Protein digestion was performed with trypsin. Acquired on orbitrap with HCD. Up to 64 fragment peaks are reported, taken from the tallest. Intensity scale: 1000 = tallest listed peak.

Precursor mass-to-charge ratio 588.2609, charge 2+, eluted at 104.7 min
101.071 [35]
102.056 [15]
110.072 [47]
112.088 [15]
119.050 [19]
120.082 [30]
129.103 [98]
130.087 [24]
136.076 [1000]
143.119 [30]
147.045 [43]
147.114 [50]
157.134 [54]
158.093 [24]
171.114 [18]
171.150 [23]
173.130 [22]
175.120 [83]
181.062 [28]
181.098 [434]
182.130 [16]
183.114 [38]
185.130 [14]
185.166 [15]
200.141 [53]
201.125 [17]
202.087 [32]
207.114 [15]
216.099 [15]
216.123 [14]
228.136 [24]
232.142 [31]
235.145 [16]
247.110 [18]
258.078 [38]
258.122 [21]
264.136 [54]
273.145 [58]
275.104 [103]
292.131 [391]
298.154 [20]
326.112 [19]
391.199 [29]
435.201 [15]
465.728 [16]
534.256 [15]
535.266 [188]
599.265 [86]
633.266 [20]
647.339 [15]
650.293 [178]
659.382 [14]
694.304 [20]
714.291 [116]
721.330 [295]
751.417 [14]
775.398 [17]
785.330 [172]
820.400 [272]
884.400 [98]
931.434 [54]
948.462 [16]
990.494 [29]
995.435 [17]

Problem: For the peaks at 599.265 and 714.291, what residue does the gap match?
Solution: Gap 115.026: asparagine (N) with deamidation, residue mass 115.027.

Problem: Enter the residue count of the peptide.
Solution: It has 10 residues.

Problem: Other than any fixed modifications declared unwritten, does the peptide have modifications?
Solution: Yes, as follows: deamidation on N5 and oxidation on M8.

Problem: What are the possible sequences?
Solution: YQVAN[+0.9840]GYM[+15.9949]GR
How sure: 99%
Next best: none close

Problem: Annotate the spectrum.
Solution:
imm. Q	101.07
imm. R-NH3	112.09
imm. Y	136.08
VA-CO internal	143.12
y1-NH3+	158.09
VA internal	171.11
y1+	175.12
QV-CO internal	200.14
QV internal	228.14
y2+	232.14
a2+	264.14
b2-NH3+	275.10
b2+	292.13
b3+	391.20
y5-CH4SO+	535.27
y5+	599.27
y6-CH4SO+	650.29
y6+	714.29
y7-CH4SO+	721.33
y7+	785.33
y8-CH4SO+	820.40
y8+	884.40
y9-CH4SO+	948.46
y9-NH3+	995.44